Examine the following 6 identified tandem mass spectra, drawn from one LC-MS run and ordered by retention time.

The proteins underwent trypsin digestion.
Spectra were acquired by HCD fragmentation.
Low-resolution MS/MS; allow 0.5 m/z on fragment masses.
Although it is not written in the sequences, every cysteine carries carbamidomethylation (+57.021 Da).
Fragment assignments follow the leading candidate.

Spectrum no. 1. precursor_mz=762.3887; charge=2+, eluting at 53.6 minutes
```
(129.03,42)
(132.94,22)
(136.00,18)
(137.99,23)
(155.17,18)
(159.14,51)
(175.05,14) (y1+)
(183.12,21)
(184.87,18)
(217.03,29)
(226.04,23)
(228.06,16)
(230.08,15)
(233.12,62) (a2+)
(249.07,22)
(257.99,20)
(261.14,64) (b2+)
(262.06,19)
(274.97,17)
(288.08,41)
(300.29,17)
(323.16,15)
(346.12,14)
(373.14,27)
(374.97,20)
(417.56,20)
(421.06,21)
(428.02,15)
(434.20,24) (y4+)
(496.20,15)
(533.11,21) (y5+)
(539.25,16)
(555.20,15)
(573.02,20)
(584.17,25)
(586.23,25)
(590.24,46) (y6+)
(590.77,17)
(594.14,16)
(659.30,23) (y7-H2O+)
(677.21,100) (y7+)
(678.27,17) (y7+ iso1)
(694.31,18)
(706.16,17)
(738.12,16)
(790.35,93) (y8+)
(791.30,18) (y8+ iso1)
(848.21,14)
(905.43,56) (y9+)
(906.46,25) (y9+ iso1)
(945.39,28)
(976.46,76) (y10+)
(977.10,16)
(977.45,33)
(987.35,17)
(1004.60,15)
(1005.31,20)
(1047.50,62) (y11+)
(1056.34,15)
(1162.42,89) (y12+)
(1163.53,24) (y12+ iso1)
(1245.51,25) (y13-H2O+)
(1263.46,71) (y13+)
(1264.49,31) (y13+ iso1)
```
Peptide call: IFTDAADLSGVTGTR
Conf.: 0.99
Mods: none
Calculated monoisotopic mass: 1522.7627 Da
Mass error: +0.1 ppm
Neutral mass: 1522.763 Da

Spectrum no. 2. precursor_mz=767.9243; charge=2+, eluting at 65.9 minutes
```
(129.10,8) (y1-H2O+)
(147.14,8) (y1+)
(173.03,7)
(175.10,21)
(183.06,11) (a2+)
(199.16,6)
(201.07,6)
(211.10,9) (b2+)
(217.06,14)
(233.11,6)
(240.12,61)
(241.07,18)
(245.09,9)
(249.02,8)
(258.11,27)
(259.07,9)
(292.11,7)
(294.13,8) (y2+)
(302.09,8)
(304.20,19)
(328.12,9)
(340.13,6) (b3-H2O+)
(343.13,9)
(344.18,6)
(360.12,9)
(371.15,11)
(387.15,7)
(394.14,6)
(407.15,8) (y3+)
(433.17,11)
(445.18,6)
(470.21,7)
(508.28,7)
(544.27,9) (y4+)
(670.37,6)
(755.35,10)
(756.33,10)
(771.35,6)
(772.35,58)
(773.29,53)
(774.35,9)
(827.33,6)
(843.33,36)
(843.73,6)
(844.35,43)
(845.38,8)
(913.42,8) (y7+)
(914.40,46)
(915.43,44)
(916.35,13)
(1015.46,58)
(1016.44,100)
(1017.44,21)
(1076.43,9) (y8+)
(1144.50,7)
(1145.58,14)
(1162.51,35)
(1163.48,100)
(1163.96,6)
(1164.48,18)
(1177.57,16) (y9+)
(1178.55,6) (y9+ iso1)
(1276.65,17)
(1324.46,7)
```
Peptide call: IPFTYQQLHIFK
Conf.: 0.90
Mods: none
Calculated monoisotopic mass: 1533.8344 Da
Mass error: -0.2 ppm
Neutral mass: 1533.834 Da

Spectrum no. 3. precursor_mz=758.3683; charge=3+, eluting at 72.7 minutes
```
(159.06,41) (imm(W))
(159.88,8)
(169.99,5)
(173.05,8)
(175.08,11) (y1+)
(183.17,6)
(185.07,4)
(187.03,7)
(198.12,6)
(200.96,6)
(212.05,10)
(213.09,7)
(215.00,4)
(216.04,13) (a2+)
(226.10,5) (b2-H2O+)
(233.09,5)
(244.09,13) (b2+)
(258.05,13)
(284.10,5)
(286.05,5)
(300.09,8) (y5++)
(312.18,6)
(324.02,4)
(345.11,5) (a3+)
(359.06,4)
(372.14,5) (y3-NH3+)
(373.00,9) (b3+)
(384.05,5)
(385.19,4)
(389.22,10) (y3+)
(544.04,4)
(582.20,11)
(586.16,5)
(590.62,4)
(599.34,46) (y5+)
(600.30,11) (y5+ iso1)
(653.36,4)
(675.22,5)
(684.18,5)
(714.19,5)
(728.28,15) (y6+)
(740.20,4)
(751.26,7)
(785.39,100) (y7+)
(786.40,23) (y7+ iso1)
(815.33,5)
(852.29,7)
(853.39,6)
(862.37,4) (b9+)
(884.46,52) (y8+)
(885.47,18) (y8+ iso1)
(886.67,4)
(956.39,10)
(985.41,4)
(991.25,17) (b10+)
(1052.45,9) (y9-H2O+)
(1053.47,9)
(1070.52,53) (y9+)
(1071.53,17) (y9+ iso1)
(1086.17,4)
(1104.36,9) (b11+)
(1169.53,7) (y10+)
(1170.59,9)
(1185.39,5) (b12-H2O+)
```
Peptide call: NEEGGTGCGELVWVGEPITLR
Conf.: 0.99
Mods: only the fixed ones
Calculated monoisotopic mass: 2272.0794 Da
Mass error: +1.6 ppm
Neutral mass: 2272.083 Da

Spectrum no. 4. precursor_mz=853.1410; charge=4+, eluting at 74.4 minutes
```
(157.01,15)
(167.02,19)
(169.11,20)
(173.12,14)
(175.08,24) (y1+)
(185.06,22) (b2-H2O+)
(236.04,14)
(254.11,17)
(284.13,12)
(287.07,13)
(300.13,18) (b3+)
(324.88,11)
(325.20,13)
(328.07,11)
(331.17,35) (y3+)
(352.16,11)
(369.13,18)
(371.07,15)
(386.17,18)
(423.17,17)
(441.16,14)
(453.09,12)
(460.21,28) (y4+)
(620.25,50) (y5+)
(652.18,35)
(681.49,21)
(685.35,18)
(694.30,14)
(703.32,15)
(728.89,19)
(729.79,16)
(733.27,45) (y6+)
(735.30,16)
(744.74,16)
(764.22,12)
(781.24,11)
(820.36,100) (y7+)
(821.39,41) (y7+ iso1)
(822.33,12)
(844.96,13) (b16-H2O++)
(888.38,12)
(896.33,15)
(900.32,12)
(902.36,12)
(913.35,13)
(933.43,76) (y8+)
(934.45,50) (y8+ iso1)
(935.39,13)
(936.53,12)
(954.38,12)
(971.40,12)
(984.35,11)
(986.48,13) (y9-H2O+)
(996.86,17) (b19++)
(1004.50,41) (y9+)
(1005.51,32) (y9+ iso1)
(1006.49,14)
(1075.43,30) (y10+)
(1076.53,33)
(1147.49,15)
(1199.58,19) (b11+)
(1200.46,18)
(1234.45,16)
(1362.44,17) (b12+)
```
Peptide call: SDPVGDLAHCFYSGTVNGDPSSAAALSLCEGVR
Conf.: 0.90
Mods: only the fixed ones
Calculated monoisotopic mass: 3408.5351 Da
Mass error: -0.1 ppm
Neutral mass: 3408.535 Da

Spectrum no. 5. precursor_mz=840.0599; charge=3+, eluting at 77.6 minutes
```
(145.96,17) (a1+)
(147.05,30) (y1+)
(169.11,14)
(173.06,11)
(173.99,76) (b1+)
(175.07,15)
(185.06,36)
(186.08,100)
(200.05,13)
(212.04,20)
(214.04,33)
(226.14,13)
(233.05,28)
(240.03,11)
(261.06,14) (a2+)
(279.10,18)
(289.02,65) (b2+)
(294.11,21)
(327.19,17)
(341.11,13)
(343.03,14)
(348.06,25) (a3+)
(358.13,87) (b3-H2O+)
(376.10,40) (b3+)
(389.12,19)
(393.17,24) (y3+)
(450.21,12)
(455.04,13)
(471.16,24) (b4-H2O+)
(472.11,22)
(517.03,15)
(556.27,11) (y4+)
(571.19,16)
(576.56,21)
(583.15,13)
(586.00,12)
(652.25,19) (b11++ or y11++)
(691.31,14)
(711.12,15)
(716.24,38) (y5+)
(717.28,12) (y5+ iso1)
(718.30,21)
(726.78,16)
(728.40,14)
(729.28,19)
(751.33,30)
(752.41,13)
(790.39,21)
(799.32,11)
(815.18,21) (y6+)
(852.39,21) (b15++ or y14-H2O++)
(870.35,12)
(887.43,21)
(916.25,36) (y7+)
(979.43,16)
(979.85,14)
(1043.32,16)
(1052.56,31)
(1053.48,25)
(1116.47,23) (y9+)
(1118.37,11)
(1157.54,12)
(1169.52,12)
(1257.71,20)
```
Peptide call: [Acetyl]-MDSLPNPYQQSVSLTVCYM[Oxidation]VK
Conf.: 0.99
Mods: acetylation on the N-terminus and oxidation on M19
Calculated monoisotopic mass: 2517.1590 Da
Mass error: -0.4 ppm
Neutral mass: 2517.158 Da

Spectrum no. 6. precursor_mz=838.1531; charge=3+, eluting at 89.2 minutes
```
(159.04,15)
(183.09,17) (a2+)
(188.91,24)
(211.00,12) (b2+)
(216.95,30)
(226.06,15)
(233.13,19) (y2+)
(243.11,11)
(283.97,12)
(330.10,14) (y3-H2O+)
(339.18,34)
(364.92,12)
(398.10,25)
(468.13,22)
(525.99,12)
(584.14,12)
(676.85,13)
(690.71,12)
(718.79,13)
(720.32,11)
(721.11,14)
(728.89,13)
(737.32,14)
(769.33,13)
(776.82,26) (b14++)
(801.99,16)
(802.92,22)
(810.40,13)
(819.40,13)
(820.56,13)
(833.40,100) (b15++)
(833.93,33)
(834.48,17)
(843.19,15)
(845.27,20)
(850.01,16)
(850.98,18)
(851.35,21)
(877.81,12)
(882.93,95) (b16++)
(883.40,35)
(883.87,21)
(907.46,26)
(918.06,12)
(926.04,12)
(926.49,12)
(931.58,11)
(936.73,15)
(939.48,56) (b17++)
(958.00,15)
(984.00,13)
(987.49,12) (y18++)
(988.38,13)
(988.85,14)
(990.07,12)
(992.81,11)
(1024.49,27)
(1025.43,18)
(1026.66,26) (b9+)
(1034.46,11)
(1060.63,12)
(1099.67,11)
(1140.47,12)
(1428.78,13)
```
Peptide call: LPLQSVKM[Oxidation]LVVRGDIVLTSVDTL
Conf.: 0.90
Mods: oxidation on M8
Calculated monoisotopic mass: 2511.4346 Da
Mass error: +1.1 ppm
Neutral mass: 2511.437 Da